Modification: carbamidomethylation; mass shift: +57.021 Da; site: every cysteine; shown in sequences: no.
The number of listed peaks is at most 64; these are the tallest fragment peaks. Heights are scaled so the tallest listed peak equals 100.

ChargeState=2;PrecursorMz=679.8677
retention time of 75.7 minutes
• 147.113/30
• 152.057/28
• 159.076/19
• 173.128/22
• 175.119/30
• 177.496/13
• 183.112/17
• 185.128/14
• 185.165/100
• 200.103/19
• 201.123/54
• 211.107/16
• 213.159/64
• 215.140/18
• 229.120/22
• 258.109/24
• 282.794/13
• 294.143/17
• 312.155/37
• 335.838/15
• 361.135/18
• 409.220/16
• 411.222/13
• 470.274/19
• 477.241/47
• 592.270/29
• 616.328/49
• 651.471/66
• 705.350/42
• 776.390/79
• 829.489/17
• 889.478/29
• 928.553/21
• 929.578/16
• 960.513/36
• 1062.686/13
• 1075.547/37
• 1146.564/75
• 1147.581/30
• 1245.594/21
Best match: LVADALALDASGSR, probability 0.99
PTMs: none | Formula: C57H99N17O21 | Calculated monoisotopic mass: 1357.7201 Da | Precursor error: +0.5 ppm | Matched intensity: 56% | Bond coverage: 9 of 13 | From protein: DUF2863 family protein (Rmet_2494, Q1LKF5) | Location: 19-32 | Species: Cupriavidus metallidurans | Measured neutral mass: 1357.721 Da | Order not fixed by the main ion series: L1-V2, A10-S13
Peak annotations: 185.165 a2, 776.390 y8, 1146.564 y12, 213.159 b2, 201.123 internal LD-CO, 477.241 y5, 705.350 y7, 1075.547 y11, 960.513 y10, 175.119 y1, 592.270 y6, 889.478 y9, 258.109 internal ADA, 229.120 internal LD, 159.076 internal AS, 185.128 internal AL

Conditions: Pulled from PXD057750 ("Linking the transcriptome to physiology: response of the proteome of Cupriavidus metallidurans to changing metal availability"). Sample origin: Cupriavidus metallidurans CH34. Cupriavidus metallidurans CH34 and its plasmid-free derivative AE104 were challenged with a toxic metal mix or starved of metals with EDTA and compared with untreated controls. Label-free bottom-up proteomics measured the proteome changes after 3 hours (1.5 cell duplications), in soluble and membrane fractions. Sample conditions: medium: Tris-buffered mineral salt medium with sodium gluconate. The sample was digested using trypsin. Note that the data were acquired on Orbitrap Exploris 480 with HCD fragmentation.